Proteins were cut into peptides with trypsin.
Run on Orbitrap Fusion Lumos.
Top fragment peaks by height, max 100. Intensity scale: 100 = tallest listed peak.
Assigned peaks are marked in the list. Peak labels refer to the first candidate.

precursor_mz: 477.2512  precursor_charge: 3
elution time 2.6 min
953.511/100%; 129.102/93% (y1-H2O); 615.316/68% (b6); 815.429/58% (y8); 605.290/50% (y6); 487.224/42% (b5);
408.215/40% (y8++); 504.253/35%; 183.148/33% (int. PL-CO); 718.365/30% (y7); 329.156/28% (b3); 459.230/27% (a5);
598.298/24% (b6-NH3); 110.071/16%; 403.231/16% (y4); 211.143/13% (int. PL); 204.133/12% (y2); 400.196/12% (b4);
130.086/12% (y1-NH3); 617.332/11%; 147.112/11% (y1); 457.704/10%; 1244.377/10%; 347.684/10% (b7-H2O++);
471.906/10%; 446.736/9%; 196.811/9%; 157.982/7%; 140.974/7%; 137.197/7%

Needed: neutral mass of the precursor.
By the relation M = (m/z − 1.00728) × 3, M is 1428.732 Da.

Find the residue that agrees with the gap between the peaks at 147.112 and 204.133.
The gap comes to 57.021. The residue that fits is glycine (G), residue mass 57.021.

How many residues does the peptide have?
14 residues.

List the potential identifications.
RGDASKPLSDAQGK
Certainty: secure, 99%